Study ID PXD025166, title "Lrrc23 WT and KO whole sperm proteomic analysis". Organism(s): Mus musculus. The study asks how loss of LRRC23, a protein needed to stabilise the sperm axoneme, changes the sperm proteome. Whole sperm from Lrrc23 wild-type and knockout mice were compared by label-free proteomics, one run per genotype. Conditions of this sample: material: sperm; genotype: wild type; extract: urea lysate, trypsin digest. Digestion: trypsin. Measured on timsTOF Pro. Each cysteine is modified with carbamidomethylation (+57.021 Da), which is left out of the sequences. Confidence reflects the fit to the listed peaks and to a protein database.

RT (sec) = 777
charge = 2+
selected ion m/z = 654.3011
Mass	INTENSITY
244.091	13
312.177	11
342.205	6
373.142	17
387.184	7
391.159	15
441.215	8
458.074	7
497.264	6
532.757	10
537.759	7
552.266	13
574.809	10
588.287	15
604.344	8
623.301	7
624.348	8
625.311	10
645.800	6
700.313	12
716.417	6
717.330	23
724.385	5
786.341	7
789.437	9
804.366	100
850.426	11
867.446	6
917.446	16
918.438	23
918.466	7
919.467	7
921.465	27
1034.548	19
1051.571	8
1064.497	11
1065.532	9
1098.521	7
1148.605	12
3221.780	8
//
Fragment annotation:
mz,ion
244.091,b2
312.177,y2
391.159,b3
441.215,y3
532.757,y8²⁺
588.287,y4
645.800,prec-NH3²⁺
700.313,y5-NH3
717.330,y5
786.341,y6-H2O
804.366,y6
917.446,y7
1064.497,y8
Proposed sequence: ENFISEFEHR (99%)
Modified residues: none
Matched intensity: 47%
Bond coverage: 7 of 9
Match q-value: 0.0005
From protein: 26S proteasome non-ATPase regulatory subunit 13 (Psmd13, Q9WVJ2)
Position in protein: 61-70
Species: Mus musculus
Residues whose order the peaks leave open: E1-N2, H9-R10